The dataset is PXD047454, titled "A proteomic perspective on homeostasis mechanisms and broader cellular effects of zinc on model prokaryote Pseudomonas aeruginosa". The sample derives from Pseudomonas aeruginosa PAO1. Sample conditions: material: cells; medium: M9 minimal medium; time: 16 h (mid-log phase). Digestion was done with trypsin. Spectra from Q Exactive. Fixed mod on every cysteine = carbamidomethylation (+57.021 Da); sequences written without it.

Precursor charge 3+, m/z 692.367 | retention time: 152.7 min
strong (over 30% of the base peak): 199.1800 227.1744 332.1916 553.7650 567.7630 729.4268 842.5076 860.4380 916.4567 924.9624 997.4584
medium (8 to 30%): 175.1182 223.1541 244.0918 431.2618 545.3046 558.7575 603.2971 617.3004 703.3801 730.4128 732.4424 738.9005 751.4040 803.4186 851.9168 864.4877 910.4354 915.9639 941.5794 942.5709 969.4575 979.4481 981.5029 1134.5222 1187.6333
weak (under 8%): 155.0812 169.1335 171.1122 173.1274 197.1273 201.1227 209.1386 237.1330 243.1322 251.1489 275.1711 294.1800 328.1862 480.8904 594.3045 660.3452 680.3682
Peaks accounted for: nothing assigned
Leading candidate: none found